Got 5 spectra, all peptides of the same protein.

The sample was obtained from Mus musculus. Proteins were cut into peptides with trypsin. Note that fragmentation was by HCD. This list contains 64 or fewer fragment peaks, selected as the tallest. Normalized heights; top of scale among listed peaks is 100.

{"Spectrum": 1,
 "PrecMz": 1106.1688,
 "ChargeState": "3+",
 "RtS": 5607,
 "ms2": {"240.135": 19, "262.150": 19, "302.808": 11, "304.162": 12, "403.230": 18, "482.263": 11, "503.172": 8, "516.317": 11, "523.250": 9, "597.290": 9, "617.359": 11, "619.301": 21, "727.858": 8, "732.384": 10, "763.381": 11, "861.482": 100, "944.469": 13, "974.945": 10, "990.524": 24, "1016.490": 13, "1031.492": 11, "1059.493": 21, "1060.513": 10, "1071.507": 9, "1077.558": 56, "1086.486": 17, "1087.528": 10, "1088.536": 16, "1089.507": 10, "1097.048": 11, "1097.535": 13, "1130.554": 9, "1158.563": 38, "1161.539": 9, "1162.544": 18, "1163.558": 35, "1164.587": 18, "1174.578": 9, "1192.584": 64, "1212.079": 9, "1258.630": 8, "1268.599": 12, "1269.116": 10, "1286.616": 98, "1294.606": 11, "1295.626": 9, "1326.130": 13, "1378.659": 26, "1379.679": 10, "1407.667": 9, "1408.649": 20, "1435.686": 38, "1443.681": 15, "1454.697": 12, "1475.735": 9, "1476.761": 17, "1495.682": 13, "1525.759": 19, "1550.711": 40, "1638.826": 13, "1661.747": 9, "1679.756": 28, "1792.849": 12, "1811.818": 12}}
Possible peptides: {"NSDDAYDLVFDLHNTTSNMGC(cam)TLILEDSR": 0.90}
Peak identities: 1163.558 [y10]; 1679.756 [y15-H2O]; 619.301 [y5]; 1408.649 [y12]; 262.150 [y2]; 1162.544 [y20++]; 1088.536 [y9-H2O]; 1326.130 [y23++]; 1495.682 [y13]; 1268.599 [y22++]; 1811.818 [y16]; 1294.606 [y11]; 1031.492 [y18++]; 1089.507 [y9-NH3]; 732.384 [y6]; 974.945 [y17++]; 1407.667 [y24++]; 1212.079 [y21++]; 503.172 [b5]
Likely interfering peptide: TVC(cam)IYGHLDVQPAALEDGWDSEPFTLVER (3+), giving 304.162 [y2]; 403.230 [y3]; 617.359 [y5]; 861.482 [y7]; 990.524 [y8]; 1059.493 [b9]; 1077.558 [y9]; 1158.563 [b10]; 1192.584 [y10]; 1286.616 [b11]; 1378.659 [y11]; 1435.686 [y12]; 1454.697 [b13]; 1550.711 [y13]; 1638.826 [b15]

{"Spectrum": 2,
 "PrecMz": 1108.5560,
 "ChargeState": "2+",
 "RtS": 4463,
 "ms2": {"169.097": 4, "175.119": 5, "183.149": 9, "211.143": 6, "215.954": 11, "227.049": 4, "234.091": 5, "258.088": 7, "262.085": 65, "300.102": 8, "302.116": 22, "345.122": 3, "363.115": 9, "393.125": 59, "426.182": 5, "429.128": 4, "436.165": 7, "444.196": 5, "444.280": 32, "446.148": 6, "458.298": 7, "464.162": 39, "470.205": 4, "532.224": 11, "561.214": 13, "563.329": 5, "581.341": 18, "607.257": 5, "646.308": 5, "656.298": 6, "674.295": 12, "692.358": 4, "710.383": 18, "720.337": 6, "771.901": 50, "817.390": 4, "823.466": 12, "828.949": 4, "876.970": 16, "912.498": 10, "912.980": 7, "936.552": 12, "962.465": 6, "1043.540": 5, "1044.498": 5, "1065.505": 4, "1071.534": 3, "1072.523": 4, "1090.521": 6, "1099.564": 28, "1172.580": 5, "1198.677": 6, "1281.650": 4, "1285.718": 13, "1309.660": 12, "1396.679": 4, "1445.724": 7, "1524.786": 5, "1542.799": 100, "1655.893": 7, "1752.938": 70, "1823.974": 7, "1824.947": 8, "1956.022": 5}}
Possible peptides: {"TC(cam)MAPLPC(cam)SVYLIEHPSLK": 0.90}
Peak identities: 1542.799 [y13]; 1752.938 [y15]; 262.085 [b2]; 393.125 [b3]; 771.901 [y13++]; 464.162 [b4]; 444.280 [y4]; 581.341 [y5]; 710.383 [y6]; 876.970 [y15++]; 561.214 [b5]; 1285.718 [y11]; 674.295 [b6]; 936.552 [y8]; 823.466 [y7]; 912.498 [y16++]; 183.149 [internal PL-CO]; 363.115 [internal C(cam)MA]; 1823.974 [y16]; 1655.893 [y14]; 436.165 [a4]; 1445.724 [y12]; 258.088 [internal PC(cam)]; 446.148 [b4-H2O]; 720.337 [internal PC(cam)SVYL]; 211.143 [internal PL]; 656.298 [b6-H2O]; 1198.677 [y10]; 607.257 [internal PC(cam)SVY]; 563.329 [y5-H2O]; 646.308 [a6]; 1524.786 [y13-H2O]; 234.091 [a2]; 169.097 [internal AP]; 345.122 [internal PC(cam)S]

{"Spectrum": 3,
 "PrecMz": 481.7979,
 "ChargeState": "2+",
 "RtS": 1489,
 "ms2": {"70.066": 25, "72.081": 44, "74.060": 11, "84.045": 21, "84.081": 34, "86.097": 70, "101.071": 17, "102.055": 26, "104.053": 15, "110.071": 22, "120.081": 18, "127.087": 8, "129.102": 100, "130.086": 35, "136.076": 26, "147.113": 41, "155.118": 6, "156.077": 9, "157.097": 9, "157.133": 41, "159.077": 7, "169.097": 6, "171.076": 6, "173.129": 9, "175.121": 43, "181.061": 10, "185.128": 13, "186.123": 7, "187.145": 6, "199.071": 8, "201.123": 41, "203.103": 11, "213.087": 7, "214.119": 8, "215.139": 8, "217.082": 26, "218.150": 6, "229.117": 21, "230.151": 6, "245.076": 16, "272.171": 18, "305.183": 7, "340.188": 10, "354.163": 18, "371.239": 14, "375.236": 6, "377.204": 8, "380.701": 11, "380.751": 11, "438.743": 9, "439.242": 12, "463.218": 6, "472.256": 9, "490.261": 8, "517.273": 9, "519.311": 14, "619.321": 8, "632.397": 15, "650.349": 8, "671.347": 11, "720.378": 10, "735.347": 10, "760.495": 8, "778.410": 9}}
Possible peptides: {"TTKLTLSAK": 0.99}
Peak identities: 129.102 [y1-H2O]; 86.097 [immonium L/I]; 201.123 [y2-NH3]; 147.113 [y1]; 130.086 [y1-NH3]; 84.081 [immonium K-NH3]; 632.397 [y6]; 519.311 [y5]; 74.060 [a1]; 380.751 [y7++]; 203.103 [b2]; 760.495 [y7]; 305.183 [y3]; 218.150 [y2]

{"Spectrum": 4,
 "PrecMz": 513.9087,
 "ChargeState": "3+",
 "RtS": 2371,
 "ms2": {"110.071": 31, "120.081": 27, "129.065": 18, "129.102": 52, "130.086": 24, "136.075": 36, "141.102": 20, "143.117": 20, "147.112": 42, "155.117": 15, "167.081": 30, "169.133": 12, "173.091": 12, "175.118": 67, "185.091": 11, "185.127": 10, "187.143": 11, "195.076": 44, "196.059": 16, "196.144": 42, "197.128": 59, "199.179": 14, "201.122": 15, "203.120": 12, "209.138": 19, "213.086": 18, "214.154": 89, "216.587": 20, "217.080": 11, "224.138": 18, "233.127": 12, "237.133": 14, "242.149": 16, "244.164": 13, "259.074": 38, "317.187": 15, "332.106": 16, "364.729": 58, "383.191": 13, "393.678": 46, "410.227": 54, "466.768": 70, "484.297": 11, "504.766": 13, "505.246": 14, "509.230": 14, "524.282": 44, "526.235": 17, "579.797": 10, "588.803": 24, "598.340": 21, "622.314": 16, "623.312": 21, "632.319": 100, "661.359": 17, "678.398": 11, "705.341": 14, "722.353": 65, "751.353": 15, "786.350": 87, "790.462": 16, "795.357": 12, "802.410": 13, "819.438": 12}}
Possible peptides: {"EM(ox)SEDLPYEVRR": 0.99}
Peak identities: 632.319 [y10++]; 466.768 [y7++]; 175.118 [y1]; 410.227 [y6++]; 524.282 [y8++]; 259.074 [b2-H2O]; 136.075 [immonium Y]; 588.803 [y9++]; 623.312 [y10-H2O++]; 213.086 [b2-CH4SO]; 332.106 [internal SED]; 579.797 [y9-H2O++]

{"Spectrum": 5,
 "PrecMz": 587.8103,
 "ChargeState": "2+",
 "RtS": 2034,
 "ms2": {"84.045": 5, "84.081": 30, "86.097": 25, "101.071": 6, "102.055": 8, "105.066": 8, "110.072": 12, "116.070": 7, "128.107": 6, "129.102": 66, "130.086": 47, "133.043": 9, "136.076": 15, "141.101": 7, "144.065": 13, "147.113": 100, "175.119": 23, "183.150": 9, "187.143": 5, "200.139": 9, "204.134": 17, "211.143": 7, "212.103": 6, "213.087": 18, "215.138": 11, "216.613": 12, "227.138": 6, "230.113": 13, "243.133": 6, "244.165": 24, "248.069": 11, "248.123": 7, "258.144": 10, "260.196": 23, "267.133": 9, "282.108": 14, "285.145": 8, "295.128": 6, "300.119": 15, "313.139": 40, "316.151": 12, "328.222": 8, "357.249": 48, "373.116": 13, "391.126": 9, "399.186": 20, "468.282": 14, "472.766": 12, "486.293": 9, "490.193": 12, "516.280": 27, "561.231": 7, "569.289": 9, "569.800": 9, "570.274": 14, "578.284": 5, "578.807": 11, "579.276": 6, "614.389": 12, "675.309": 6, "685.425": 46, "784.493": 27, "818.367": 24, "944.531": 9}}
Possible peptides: {"(ac)-TSC(cam)VAKEPIK": 0.99}
Peak identities: 147.113 [y1]; 129.102 [y1-H2O]; 357.249 [y3]; 130.086 [y1-NH3]; 685.425 [y6]; 84.081 [immonium K-NH3]; 784.493 [y7]; 516.280 [y9++]; 86.097 [immonium L/I]; 818.367 [b7]; 260.196 [y2]; 213.087 [b2-H2O]; 468.282 [y4-H2O]; 144.065 [b1]; 373.116 [b3-H2O]; 472.766 [y8++]; 614.389 [y5]; 490.193 [b4]; 578.807 [parent-H2O++]; 248.069 [internal SC(cam)]; 258.144 [internal KE]; 133.043 [immonium C(cam)]; 486.293 [y4]; 183.150 [internal PI-CO]; 391.126 [b3]; 944.531 [y8]; 200.139 [internal AK]; 102.055 [immonium E]; 116.070 [a1]; 211.143 [internal PI]; 561.231 [b5]; 84.045 [immonium E-H2O]

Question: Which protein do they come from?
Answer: Aspartoacylase (Aspa, Q8R3P0).

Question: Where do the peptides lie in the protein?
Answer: TSCVAKEPIK (2-11), EMSEDLPYEVRR (80-91), NSDDAYDLVFDLHNTTSNMGCTLILEDSR (103-131), TCMAPLPCSVYLIEHPSLK (144-162), TTKLTLSAK (297-305).

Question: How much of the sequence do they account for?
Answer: 79 of 312 residues (25%).